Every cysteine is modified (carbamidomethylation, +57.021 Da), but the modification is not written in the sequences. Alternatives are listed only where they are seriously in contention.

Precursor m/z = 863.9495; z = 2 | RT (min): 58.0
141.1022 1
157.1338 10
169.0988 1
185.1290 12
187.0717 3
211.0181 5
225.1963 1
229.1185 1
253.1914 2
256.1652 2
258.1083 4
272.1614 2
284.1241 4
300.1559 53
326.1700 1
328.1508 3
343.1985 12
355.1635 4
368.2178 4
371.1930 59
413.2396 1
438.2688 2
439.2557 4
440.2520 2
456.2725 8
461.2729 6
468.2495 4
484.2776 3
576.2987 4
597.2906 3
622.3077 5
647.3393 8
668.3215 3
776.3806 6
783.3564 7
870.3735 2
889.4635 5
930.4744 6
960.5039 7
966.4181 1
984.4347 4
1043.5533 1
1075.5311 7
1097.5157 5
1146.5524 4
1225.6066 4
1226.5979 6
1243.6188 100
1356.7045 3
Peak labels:
141.1022	int. PA-CO
157.1338	a2+
169.0988	int. PA
185.1290	b2+
187.0717	int. DA
229.1185	int. LD
258.1083	int. ADA
272.1614	a3+
284.1241	int. PAD
300.1559	b3+
343.1985	a4+
355.1635	int. PADA
371.1930	b4+
413.2396	int. LDAI
461.2729	y4+
468.2495	int. PADAL
484.2776	b5+
576.2987	y5+
597.2906	int. PADALE
622.3077	y12++
647.3393	y6+
776.3806	y7+
889.4635	y8+
960.5039	y9+
1075.5311	y10+
1225.6066	y12-H2O+
1226.5979	y12-NH3+
1243.6188	y12+
1356.7045	y13+
Putative peptide: ALDAIPADALEADSNLK
Certainty: very high
Lower-ranked matches: nothing close
Modifications: none | Precursor mass error: +3.4 ppm | Share of listed intensity explained: 83% | Backbone bonds with an ion: 11 of 16 | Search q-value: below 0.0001

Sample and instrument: Sample organism: Brucella abortus. Recorded for this sample: strain: 104-M; material: cells. Proteins were proteolysed with trypsin. The experiment used Q Exactive as its mass spectrometer.